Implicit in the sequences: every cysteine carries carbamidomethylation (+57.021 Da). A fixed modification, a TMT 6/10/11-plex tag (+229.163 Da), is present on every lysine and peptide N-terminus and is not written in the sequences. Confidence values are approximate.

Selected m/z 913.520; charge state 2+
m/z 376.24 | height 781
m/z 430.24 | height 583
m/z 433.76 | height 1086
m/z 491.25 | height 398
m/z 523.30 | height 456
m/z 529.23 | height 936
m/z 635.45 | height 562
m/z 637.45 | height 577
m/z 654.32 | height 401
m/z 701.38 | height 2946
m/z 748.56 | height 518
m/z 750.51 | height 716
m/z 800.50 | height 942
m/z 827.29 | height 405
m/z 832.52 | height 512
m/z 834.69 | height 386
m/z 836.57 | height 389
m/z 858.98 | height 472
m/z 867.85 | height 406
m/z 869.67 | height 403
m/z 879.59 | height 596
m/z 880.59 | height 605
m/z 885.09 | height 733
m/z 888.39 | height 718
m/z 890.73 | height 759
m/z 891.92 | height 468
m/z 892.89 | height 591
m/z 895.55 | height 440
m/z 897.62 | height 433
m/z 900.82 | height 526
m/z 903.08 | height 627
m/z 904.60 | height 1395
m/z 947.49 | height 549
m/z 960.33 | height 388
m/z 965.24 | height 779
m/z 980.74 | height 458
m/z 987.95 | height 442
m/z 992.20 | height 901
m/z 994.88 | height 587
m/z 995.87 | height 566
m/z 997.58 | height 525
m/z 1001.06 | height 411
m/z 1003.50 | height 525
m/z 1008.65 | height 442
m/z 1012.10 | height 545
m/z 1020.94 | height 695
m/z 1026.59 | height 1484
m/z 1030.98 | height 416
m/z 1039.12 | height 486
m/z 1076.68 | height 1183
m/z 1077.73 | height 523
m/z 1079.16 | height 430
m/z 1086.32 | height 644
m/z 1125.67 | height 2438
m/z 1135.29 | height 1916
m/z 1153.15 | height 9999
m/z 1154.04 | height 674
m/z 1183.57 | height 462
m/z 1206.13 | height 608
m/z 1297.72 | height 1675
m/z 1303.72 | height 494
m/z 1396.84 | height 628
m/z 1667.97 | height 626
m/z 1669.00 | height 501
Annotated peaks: 376.24 y1 +K, 523.30 y2 +F, 637.45 y3 +N, 750.51 y4 +L, 879.59 y5 +E, 1026.59 y6 +F, 1125.67 y7 +V, 1297.72 y9 +GD, 1396.84 y10 +V, 430.24 b2 +SL, 529.23 b3 +V, 701.38 b5 +GD, 800.50 b6 +V, 947.49 b7 +F, 1076.68 b8 +E, 1303.72 b10 +LN, 1008.65 y6-H2O, 904.60 parent-H2O++, 1077.73 b8 M+1
Potential peptides: {"SLVGDVFELNFK": "good"}
Mods: only the fixed ones | Molecular formula: C80[13C]8H138N16[15N]2O23 | Calculated monoisotopic mass: 1825.0391 Da | Matched intensity: 35% | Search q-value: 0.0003 | From protein: Dolichyl-diphosphooligosaccharide--protein glycosyltransferase subunit 2 (Rpn2, P25235) | Residues: 326-337 | Termini: one end was not made by the enzyme | Order not shown by the fragments: S1-L2, G4-D5

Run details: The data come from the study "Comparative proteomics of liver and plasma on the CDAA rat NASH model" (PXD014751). The sample material stems from Rattus norvegicus. The sample: strain: Han Wistar (RjHan:WI); time: 12 weeks on diet; diet: CDAA and CSAA animals mixed in one TMT plex. Proteolysis: trypsin. These are CID spectra acquired on Orbitrap Fusion Lumos. Fragments were measured at unit resolution, so match them within 0.5 m/z.